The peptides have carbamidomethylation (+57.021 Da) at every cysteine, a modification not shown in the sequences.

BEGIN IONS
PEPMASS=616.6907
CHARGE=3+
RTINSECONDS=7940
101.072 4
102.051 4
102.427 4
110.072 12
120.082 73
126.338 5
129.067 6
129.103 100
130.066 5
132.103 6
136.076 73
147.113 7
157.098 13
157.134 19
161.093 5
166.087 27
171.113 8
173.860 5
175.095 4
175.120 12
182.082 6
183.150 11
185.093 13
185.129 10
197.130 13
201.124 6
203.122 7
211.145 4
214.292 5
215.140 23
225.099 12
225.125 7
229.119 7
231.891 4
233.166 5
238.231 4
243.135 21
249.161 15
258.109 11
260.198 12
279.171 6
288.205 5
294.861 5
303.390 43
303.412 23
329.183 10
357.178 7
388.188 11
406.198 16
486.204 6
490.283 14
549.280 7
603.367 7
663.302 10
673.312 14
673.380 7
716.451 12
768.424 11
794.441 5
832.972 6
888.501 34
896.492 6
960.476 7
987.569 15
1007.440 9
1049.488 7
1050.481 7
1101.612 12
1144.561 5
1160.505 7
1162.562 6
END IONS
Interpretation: ALKPISHNVGDLLAMLR [0.99]
PTMs: none | Backbone bonds with an ion: 10 of 16 | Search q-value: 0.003 | Measured neutral mass: 1847.050 Da | Termini: one end was not made by the enzyme | Stretches of unproven order: A1-L2, P4-H7, G10-D11, A14-M15
Fragment matches:
H immonium	110.07
a2	157.13
y1	175.12
b2	185.13
b4-17(2+)	197.13
y2	288.21
y4	490.28
y5	603.37
y6	716.45
y14(2+)	768.42
y8	888.50
y9	987.57
y10	1101.61

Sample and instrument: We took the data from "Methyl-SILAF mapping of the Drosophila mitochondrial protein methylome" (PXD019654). Sample organism: Drosophila melanogaster. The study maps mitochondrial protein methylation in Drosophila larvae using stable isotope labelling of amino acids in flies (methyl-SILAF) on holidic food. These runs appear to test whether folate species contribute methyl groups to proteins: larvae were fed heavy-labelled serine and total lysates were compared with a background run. Proteolysis: trypsin. The spectra were recorded with HCD fragmentation.